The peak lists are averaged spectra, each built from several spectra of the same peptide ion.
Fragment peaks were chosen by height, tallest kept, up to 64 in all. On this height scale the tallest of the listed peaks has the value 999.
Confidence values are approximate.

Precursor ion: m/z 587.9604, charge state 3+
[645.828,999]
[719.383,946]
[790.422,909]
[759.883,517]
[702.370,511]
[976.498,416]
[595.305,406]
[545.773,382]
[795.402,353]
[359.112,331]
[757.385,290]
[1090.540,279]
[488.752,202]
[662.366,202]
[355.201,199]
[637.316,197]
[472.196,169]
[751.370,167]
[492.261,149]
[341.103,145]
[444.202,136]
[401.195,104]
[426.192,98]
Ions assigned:
355.201 y_3
492.261 y_4
662.366 y_6
719.383 y_7
790.422 y_8
976.498 y_9
488.752 y_9²⁺
1090.540 y_10
545.773 y_10²⁺
595.305 y_11²⁺
645.828 y_12²⁺
702.370 y_13²⁺
759.883 y_14²⁺
795.402 y_15²⁺
359.112 b_4
472.196 b_5
637.316 y_12-NH3²⁺
751.370 y_14-NH3²⁺
341.103 b_4-H2O
444.202 a_5
401.195 int. ADIT
Top candidate: GDADITVNWAGGLHHAK (almost certain)
Modifications: none | Theoretical neutral mass: 1760.8594 Da | Order not shown by the fragments: G1-D2, G12-L13, H15-K17

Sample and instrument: This one is from Zea mays. The experiment used CID for fragmentation.